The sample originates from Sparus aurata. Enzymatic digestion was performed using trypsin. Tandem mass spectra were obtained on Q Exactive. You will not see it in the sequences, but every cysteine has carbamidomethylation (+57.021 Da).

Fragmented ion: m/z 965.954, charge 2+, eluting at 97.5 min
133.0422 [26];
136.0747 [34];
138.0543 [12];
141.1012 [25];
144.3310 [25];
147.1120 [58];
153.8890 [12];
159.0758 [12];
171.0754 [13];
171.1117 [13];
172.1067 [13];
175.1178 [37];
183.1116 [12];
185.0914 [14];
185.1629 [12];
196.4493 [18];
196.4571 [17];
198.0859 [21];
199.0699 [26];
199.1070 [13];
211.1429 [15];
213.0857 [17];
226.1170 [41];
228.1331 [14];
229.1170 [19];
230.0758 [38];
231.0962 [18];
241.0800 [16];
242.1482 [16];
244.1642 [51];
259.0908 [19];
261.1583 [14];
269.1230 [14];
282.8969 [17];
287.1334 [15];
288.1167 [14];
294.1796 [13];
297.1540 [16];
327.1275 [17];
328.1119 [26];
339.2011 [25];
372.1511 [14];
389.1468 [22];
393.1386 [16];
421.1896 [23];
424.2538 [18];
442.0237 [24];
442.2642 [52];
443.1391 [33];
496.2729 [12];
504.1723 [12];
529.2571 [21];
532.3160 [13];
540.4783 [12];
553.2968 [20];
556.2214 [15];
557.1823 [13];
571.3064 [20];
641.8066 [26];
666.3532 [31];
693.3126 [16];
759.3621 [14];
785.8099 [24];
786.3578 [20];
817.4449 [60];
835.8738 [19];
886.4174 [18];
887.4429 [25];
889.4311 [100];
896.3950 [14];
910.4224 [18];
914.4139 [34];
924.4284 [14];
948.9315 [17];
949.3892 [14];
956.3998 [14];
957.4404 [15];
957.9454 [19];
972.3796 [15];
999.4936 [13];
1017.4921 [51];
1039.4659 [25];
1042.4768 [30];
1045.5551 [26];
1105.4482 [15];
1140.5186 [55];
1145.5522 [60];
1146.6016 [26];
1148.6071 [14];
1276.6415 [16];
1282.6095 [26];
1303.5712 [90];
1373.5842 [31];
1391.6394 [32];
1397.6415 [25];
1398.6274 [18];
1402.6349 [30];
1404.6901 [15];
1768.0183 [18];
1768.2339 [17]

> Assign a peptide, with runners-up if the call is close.
LFCLDHQQPVCVVCR
Est. probability: 0.99

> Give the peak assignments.
133.0422 is immonium C(cam); 175.1178 is y1; 261.1583 is b2; 389.1468 is internal-CLD; 421.1896 is b3; 641.8066 is y10^2; 693.3126 is y5; 786.3578 is b6; 835.8738 is y13^2; 886.4174 is a7; 889.4311 is y7; 896.3950 is b7-H2O; 914.4139 is b7; 957.4404 is prec-NH3^2; 957.9454 is prec-NH3^2 isotope; 1017.4921 is y8; 1042.4768 is b8; 1145.5522 is y9; 1282.6095 is y10; 1397.6415 is y11; 1398.6274 is b11

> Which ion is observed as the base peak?
Peak m/z 889.4311 -> y7: the last 7 residues (PVCVVCR), charge 1+.

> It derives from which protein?
Nuclear factor 7, brain-like (A0A671UJE0), residues 97 to 111; it is shared, with other genes numbering 18.

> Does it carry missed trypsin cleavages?
Missed sites: 0.